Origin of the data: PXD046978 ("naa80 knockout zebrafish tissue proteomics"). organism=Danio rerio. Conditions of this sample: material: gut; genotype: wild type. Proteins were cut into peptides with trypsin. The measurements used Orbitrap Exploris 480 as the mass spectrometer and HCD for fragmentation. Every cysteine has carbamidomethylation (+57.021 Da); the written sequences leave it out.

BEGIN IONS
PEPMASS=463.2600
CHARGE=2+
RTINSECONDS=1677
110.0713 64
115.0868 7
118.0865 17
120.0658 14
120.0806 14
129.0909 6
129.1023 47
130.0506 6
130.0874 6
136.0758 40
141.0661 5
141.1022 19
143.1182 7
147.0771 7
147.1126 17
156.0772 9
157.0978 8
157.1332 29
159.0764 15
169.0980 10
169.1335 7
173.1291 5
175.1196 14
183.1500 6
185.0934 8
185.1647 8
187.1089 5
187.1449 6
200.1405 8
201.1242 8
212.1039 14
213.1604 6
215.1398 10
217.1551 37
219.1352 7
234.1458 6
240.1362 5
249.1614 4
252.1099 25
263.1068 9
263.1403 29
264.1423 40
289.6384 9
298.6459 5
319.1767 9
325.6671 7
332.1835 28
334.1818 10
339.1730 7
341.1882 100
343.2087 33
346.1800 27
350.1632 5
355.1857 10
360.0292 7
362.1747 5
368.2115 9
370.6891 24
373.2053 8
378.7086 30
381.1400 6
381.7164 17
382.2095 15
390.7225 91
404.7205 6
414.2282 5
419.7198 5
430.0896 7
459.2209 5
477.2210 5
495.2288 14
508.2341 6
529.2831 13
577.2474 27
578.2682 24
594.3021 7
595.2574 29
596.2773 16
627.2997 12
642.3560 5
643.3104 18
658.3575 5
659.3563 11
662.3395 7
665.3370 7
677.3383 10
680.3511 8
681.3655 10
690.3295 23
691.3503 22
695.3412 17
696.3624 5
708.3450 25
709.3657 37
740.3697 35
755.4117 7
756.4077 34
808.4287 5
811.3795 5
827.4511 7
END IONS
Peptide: HNKDTIVV [weak] or HNKDTLVV [weak]
The sequence fits with Ile and with Leu.
Neutral mass: 924.505 Da
Fragment annotation (top candidate): 110.0713 [imm(H)]; 118.0865 [y1]; 217.1551 [y2]; 252.1099 [b2]; 289.6384 [b5-H2O 2+]; 298.6459 [b5 2+]; 346.1800 [b6-H2O 2+]; 355.1857 [b6 2+]; 404.7205 [b7 2+]; 459.2209 [internal NKDT]; 477.2210 [b4-H2O]; 495.2288 [b4]; 578.2682 [b5-H2O]; 596.2773 [b5]; 681.3655 [a6]; 691.3503 [b6-H2O]; 709.3657 [b6]; 808.4287 [b7]